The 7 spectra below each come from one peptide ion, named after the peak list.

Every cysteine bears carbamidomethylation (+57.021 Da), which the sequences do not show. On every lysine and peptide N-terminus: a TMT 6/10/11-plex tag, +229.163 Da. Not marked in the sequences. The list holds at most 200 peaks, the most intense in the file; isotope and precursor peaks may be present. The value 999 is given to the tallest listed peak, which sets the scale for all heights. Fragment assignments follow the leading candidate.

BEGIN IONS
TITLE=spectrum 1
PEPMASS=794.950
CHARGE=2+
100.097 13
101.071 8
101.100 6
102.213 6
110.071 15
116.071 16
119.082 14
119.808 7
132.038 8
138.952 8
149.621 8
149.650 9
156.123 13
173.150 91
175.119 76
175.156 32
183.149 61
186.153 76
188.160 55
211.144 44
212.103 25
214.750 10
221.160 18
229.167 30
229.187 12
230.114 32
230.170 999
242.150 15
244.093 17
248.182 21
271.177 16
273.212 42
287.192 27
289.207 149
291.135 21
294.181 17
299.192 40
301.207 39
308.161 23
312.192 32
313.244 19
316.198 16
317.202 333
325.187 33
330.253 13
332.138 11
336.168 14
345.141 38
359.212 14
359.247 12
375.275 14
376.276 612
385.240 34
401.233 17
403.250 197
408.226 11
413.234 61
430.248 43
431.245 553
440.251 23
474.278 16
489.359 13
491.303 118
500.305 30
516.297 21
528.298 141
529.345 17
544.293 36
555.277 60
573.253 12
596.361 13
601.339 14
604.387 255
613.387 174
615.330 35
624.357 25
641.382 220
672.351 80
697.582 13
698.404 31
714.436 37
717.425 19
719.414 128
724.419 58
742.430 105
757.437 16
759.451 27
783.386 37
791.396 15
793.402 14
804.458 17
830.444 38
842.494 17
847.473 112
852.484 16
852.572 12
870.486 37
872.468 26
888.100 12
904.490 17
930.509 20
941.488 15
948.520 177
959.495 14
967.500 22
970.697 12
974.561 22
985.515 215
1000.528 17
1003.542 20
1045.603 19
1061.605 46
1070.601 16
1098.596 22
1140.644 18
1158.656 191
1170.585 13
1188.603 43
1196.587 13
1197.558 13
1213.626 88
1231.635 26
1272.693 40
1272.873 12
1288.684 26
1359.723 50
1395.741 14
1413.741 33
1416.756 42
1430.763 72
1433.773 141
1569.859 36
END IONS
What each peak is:
376.276  y1 +K
491.303  y2 +D
604.387  y3 +L
719.414  y4 +D
847.473  y5 +Q
948.520  y6 +T
1061.605  y7 +L
1158.656  y8 +P
1272.693  y9 +N
317.202  b1 +S
431.245  b2 +N
528.298  b3 +P
641.382  b4 +L
742.430  b5 +T
870.486  b6 +Q
985.515  b7 +D
1098.596  b8 +L
1213.626  b9 +D
359.247  y1-NH3
474.278  y2-NH3
830.444  y5-NH3
930.509  y6-H2O
1140.644  y8-H2O
413.234  b2-H2O
624.357  b4-NH3
724.419  b5-H2O
852.484  b6-H2O
967.500  b7-H2O
289.207  a1
403.250  a2
500.305  a3
613.387  a4
714.436  a5
842.494  a6
1070.601  a8
183.149  int. PL-CO
211.144  int. PL
212.103  int. NP
230.114  int. TQ
244.093  int. QD
294.181  int. PLT-H2O
312.192  int. PLT
325.187  int. NPL
345.141  int. TQD
440.251  int. PLTQ
555.277  int. PLTQD
101.071  imm. Q
230.170  tag ion
Likeliest peptide: SNPLTQDLDK (prob. 99%)
Modified residues: only the fixed ones; Source protein: Glucokinase regulatory protein (GCKR, Q14397); Residues: 34-43; Species: Homo sapiens; Stretches of unproven order: none

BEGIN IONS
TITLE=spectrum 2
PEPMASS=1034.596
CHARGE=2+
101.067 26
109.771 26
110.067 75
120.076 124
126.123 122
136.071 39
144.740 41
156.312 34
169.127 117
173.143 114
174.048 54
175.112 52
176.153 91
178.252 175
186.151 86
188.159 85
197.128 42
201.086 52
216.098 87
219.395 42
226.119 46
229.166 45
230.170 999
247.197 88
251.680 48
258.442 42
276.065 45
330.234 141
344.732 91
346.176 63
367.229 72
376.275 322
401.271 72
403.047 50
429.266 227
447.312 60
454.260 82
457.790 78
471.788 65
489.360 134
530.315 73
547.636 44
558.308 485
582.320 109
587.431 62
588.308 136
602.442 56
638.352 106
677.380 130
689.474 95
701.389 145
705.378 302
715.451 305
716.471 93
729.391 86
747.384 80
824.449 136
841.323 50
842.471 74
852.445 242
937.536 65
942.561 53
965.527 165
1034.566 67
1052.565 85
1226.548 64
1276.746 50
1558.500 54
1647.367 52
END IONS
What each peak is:
376.275  y1 +K
489.360  y2 +L
602.442  y3 +L
689.474  y4 +S
429.266  b2 +QA
558.308  b3 +E
705.378  b4 +F
852.445  b5 +F
965.527  b6 +L
1052.565  b7 +S
330.234  a1
401.271  a2
530.315  a3
677.380  a4
824.449  a5
937.536  a6
230.170  tag ion
126.123  reporter
Likeliest peptide: QAEFFLSQQASLLK (prob. 99%)
Modified residues: only the fixed ones; Source protein: Anaphase-promoting complex subunit 5 (ANAPC5, Q9UJX4); Residues: 211-224; Species: Homo sapiens; Stretches of unproven order: Q1-A2, Q8-A10

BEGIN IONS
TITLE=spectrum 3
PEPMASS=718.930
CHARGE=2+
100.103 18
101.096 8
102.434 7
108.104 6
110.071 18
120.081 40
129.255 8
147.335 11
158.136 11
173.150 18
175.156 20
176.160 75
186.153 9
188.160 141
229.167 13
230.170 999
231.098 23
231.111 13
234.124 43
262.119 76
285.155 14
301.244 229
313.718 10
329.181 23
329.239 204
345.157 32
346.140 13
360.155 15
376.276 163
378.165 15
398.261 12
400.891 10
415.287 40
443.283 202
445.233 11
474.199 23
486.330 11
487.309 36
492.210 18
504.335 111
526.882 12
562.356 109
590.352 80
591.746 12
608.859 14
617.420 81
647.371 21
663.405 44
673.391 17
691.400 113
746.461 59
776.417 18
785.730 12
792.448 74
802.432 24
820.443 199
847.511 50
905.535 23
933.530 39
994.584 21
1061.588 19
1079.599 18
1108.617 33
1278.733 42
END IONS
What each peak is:
376.276  y1 +K
504.335  y2 +Q
617.420  y3 +I
746.461  y4 +E
847.511  y5 +T
994.584  y6 +F
1108.617  y7 +N
329.239  b1 +V
443.283  b2 +N
590.352  b3 +F
691.400  b4 +T
820.443  b5 +E
933.530  b6 +I
1061.588  b7 +Q
487.309  y2-NH3
673.391  b4-H2O
802.432  b5-H2O
301.244  a1
415.287  a2
562.356  a3
663.405  a4
792.448  a5
905.535  a6
231.098  int. TE
234.124  int. NF-CO
262.119  int. NF
360.155  int. FTE-H2O
378.165  int. FTE
492.210  int. NFTE
120.081  imm. F
230.170  tag ion
Likeliest peptide: VNFTEIQK (prob. 99%)
Modified residues: only the fixed ones; Source protein: Alpha-fetoprotein (AFP, P02771); Residues: 250-257; Species: Homo sapiens; Stretches of unproven order: none

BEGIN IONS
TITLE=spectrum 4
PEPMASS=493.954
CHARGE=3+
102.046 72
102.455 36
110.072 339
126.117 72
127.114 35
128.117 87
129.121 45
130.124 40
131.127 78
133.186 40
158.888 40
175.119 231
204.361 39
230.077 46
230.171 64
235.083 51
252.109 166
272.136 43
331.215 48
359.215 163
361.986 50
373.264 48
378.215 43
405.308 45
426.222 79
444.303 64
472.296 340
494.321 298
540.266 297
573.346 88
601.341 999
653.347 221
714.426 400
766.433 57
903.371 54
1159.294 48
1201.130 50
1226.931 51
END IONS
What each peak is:
175.119  y1 +R
426.222  y3 +HN
540.266  y4 +N
653.347  y5 +I
766.433  y6 +I
359.215  b1 +E
472.296  b2 +L
601.341  b3 +E
714.426  b4 +I
272.136  y2-NH3
331.215  a1
444.303  a2
573.346  a3
252.109  int. NH
110.072  imm. H
230.171  tag ion
126.117  reporter
Likeliest peptide: ELEIIINHNR (prob. 99%)
Modified residues: only the fixed ones; Source protein: A-kinase anchor protein 9 (AKAP9, Q99996); Residues: 996-1005; Species: Homo sapiens; Stretches of unproven order: H8-N9

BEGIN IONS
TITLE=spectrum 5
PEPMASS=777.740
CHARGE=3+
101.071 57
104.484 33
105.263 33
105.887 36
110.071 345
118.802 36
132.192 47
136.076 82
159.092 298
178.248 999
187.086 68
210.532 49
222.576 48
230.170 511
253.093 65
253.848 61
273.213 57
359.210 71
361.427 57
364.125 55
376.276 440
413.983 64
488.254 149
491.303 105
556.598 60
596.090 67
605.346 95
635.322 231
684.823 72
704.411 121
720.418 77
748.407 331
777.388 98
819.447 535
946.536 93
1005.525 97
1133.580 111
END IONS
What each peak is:
376.276  y1 +K
491.303  y2 +D
605.346  y3 +N
704.411  y4 +V
946.536  y6 +LE
359.210  b1 +E
488.254  b2 +E
635.322  b3 +F
748.407  b4 +L
819.447  b5 +A
1005.525  b6 +W
1133.580  b7 +Q
684.823  b9-NH3^2+
253.093  int. HD
101.071  imm. Q
110.071  imm. H
159.092  imm. W
230.170  tag ion
Likeliest peptide: EEFLAWQHDLEVNDK (prob. 99%)
Modified residues: only the fixed ones; Source protein: 5'-AMP-activated protein kinase subunit beta-1 (PRKAB1, Q9Y478); Residues: 58-72; Species: Homo sapiens; Stretches of unproven order: H8-D9, L10-E11

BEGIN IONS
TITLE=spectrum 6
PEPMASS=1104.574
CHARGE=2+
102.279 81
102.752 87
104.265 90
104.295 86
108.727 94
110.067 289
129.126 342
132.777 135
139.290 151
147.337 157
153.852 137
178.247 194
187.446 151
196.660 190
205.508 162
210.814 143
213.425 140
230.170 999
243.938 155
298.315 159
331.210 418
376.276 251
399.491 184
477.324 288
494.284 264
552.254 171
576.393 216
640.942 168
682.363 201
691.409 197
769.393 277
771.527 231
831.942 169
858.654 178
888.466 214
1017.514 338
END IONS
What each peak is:
376.276  y1 +K
477.324  y2 +T
576.393  y3 +V
494.284  b2 +TY
682.363  b4 +ST
769.393  b5 +S
1017.514  b7 +FT
230.170  tag ion
129.126  reporter
Likeliest peptide: TYSTSFTPM[Oxidation]YHAVTK (prob. 99%)
Modified residues: oxidation on M9; Source protein: Glutathione reductase, mitochondrial (GSR, P00390); Residues: 442-456; Species: Homo sapiens; Stretches of unproven order: T1-Y2, S3-T4, F6-T7, P8-A12

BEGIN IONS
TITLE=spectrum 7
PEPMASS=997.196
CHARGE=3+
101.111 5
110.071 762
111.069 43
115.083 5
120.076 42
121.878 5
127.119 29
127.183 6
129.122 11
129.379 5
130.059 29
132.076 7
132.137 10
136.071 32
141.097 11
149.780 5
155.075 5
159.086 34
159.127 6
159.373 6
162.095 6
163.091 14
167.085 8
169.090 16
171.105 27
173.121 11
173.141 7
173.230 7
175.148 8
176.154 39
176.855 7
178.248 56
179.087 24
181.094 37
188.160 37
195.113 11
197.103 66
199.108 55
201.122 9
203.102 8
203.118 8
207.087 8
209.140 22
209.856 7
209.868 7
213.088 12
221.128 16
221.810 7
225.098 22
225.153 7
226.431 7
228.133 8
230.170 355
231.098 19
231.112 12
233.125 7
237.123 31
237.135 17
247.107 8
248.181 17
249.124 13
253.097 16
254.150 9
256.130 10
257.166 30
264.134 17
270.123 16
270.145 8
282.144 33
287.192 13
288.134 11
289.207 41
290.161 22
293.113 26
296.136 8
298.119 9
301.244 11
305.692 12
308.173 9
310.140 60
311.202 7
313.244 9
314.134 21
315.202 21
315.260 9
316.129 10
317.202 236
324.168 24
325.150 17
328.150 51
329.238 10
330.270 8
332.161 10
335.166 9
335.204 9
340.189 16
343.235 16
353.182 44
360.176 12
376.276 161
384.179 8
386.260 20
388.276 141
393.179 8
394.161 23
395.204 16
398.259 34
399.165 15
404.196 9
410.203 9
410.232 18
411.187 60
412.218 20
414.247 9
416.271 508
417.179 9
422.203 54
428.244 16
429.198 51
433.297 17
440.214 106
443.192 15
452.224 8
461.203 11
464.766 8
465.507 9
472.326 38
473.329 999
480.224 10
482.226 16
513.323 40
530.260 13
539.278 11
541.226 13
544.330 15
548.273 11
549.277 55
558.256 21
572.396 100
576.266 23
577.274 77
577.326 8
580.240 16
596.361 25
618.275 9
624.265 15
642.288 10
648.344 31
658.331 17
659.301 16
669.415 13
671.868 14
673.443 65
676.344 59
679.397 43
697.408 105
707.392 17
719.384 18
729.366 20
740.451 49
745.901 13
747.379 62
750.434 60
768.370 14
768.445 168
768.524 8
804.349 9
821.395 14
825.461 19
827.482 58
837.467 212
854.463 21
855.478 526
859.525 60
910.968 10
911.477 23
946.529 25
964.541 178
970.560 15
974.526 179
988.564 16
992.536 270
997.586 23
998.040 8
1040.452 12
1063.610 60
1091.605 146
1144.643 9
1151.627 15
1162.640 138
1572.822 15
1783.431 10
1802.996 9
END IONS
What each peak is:
376.276  y1 +K
473.329  y2 +P
572.396  y3 +V
673.443  y4 +T
859.525  y5 +W
988.564  y6 +E
1151.627  y7 +Y
317.202  b1 +S
416.271  b2 +V
513.323  b3 +P
697.408  b5 +PS
768.445  b6 +A
855.478  b7 +S
992.536  b8 +H
1091.605  b9 +V
1162.640  b10 +A
970.560  y6-H2O
398.259  b2-H2O
679.397  b5-H2O
750.434  b6-H2O
837.467  b7-H2O
974.526  b8-H2O
671.868  b12-H2O^2+
1572.822  b14-H2O
910.968  b16-H2O^2+
289.207  a1
388.276  a2
669.415  a5
740.451  a6
827.482  a7
964.541  a8
1063.610  a9
195.113  int. PP
197.103  int. SH-CO
199.108  int. PT
201.122  int. TV
203.102  int. TE-CO
207.087  int. SH-H2O
209.140  int. HV-CO
213.088  int. TE-H2O
221.128  int. TF-CO
225.098  int. SH
231.098  int. TE
231.112  int. TF-H2O
237.135  int. HV
249.124  int. TF
256.130  int. PSA
264.134  int. PPS-H2O
270.123  int. WT-H2O
270.145  int. APT
282.144  int. PPS
288.134  int. WT
293.113  int. YE
296.136  int. ASH
298.119  int. EW-H2O
308.173  int. HVA
310.140  int. PTE-H2O
316.129  int. EW
324.168  int. SHV
328.150  int. PTE
353.182  int. PPSA
394.161  int. TYE
395.204  int. ASHV
399.165  int. EWT-H2O
417.179  int. EWT
429.198  int. PTET
440.214  int. PPSAS
480.224  int. PSASH
541.226  int. FTYE
576.266  int. PTETF
577.274  int. PPSASH
580.240  int. TYEW
110.071  imm. H
230.170  tag ion
127.119  reporter
Likeliest peptide: SVPPSASHVAPTETFTYEWTVPK (prob. 99%)
Modified residues: only the fixed ones; Source protein: Ceruloplasmin (CP, P00450); Residues: 501-523; Species: Homo sapiens; Stretches of unproven order: P4-S5, P11-T16

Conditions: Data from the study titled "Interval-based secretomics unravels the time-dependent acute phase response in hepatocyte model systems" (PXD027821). The sample derives from Homo sapiens. The study measures time-resolved protein secretion of the hepatocyte cell lines HepG2 and HepaRG after acute-phase stimulation with IL1b or IL6, using short serum-free collection windows over several days. It also tests ADAM and matrix metalloprotease inhibitors, such as TAPI-0, for their effect on cell surface shedding. Samples were multiplexed with TMT labels. Protein cleavage by trypsin. The instrument was Q Exactive.